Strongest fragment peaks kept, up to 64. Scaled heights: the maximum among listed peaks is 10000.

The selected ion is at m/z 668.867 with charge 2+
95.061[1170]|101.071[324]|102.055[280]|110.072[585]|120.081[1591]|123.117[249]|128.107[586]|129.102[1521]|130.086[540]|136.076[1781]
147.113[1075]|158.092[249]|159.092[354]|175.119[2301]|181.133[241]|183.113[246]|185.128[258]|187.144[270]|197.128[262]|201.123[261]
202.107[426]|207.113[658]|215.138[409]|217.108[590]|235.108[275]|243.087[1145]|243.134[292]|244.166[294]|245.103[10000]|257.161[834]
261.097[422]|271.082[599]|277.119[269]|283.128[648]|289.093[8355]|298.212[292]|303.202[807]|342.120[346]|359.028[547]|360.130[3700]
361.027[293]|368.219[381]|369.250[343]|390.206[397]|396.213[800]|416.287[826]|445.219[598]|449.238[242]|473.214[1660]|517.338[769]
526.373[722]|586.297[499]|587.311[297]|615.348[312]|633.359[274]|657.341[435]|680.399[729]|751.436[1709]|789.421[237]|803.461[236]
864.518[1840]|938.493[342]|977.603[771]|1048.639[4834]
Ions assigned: {"147.113": "y1", "303.202": "y3", "416.287": "y4", "517.338": "y5", "680.399": "y6", "751.436": "y7", "864.518": "y8", "977.603": "y9", "1048.639": "y10", "289.093": "b2", "360.130": "b3", "473.214": "b4", "586.297": "b5", "657.341": "b6", "129.102": "y1-H2O", "130.086": "y1-NH3", "271.082": "b2-H2O", "342.120": "b3-H2O", "261.097": "a2", "445.219": "a4", "185.128": "AL internal", "187.144": "TL-CO internal", "197.128": "TL-H2O internal", "207.113": "AY-CO internal", "215.138": "TL internal", "235.108": "AY internal", "298.212": "ALL internal", "369.250": "ALLA internal", "449.238": "LAYT internal", "110.072": "imm H", "136.076": "imm Y"}
Putative peptide: EHALLAYTLGVK and a sodium ion in place of a proton (+21.982 Da), position not fixed by the fragments
Confidence: good
Not ruled out: none in contention

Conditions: Sample: Mus musculus. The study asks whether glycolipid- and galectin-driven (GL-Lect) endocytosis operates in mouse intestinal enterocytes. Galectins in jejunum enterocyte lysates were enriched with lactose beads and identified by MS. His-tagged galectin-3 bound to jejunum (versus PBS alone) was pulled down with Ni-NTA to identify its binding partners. Conditions of this sample: strain: C57BL/6; material: jejunum enterocytes. Proteins were proteolysed with trypsin. The spectra were recorded with HCD fragmentation.